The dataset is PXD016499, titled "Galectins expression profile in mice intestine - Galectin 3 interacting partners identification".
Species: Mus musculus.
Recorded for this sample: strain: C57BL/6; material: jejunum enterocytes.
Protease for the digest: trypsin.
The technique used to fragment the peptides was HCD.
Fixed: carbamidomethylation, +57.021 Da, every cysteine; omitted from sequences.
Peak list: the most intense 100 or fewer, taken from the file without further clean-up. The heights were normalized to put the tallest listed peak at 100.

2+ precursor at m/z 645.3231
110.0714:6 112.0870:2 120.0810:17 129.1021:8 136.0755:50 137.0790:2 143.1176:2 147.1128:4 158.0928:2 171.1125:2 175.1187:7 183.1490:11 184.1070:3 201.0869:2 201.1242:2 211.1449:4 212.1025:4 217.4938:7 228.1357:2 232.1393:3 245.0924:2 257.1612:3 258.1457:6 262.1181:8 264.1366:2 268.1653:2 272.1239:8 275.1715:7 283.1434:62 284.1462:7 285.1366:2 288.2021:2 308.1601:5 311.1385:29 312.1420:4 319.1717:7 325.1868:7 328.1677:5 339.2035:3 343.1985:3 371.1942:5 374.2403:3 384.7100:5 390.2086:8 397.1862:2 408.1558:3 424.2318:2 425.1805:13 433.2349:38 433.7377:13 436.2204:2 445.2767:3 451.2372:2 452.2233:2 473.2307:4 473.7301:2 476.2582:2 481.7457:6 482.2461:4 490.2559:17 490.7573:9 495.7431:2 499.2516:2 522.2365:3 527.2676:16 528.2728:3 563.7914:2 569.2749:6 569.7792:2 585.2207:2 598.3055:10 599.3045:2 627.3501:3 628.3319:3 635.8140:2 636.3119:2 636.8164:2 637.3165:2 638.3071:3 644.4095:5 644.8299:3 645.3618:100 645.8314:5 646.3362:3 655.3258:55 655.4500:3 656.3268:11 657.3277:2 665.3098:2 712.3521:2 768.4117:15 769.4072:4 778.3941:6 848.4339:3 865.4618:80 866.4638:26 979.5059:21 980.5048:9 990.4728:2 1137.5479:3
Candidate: YFNPIGAHASGR
Chance of being right: 99%
Next best: none found
Mods: none | Elemental formula: C58H84N18O16 | Mass error: +0.3 ppm | Explained intensity: 72% | Bonds covered: 11 of 11 | From protein: UDP-glucose 4-epimerase (Gale, Q8R059) | Precursor neutral mass: 1288.632 Da | Order not fixed by the main ion series: none
Fragment matches: 110.0714 [H immonium]; 112.0870 [R-NH3 immonium]; 120.0810 [F immonium]; 136.0755 [Y immonium]; 137.0790 [Y immonium isotope]; 143.1176 [internal-IG-CO]; 158.0928 [y1-NH3]; 171.1125 [internal-IG]; 175.1187 [y1]; 183.1490 [internal-PI-CO]; 184.1070 [internal-NP-CO]; 211.1449 [internal-PI]; 212.1025 [internal-NP]; 232.1393 [y2]; 262.1181 [internal-FN]; 268.1653 [internal-PIG]; 283.1434 [a2]; 284.1462 [a2 isotope]; 311.1385 [b2]; 312.1420 [b2 isotope]; 319.1717 [y3]; 325.1868 [internal-NPI]; 328.1677 [y7++]; 339.2035 [internal-PIGA]; 384.7100 [y8++]; 390.2086 [y4]; 397.1862 [a3]; 408.1558 [b3-NH3]; 424.2318 [y9-H2O++]; 425.1805 [b3]; 433.2349 [y9++]; 433.7377 [y9++ isotope]; 476.2582 [internal-PIGAH]; 481.7457 [y10-NH3++]; 482.2461 [y10-NH3++ isotope]; 490.2559 [y10++]; 490.7573 [y10++ isotope]; 522.2365 [b4]; 527.2676 [y5]; 528.2728 [y5 isotope]; 563.7914 [y11++]; 598.3055 [y6]; 599.3045 [y6 isotope]; 636.3119 [prec-H2O++]; 636.8164 [prec-H2O++ isotope]; 637.3165 [prec-H2O++ 2nd isotope]; 655.3258 [y7]; 656.3268 [y7 isotope]; 657.3277 [y7 2nd isotope]; 768.4117 [y8]; 848.4339 [y9-NH3]; 865.4618 [y9]; 866.4638 [y9 isotope]; 979.5059 [y10]; 980.5048 [y10 isotope]